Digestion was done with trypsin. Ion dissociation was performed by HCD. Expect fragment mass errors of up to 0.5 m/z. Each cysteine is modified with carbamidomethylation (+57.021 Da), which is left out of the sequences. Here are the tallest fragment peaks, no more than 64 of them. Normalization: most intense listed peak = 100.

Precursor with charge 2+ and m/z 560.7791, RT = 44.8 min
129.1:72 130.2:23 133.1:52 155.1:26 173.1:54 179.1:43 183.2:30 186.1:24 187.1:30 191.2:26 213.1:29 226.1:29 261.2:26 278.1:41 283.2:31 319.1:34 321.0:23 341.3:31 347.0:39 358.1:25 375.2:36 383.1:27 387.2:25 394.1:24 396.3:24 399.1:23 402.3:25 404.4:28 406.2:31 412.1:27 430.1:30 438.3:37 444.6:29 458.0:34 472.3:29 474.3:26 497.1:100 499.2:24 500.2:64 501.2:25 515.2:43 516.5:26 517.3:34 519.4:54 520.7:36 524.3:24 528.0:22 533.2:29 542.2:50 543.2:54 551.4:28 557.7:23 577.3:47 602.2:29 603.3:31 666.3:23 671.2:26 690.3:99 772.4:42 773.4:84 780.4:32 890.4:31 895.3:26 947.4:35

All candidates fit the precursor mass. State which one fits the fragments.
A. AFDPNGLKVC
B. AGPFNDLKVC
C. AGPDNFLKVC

Result: C, AGPDNFLKVC. Ion types: b and y; matched: 7 for A, 10 for B and 12 for C.

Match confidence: confident, 99%
Interpreted peaks: b2 = 129.1, y1 = 179.1, b3 = 226.1, y2 = 278.1, b4 = 341.3, y3 = 406.2, y4 = 519.4, b6 = 602.2, y5 = 666.3, y6 = 780.4, y7 = 895.3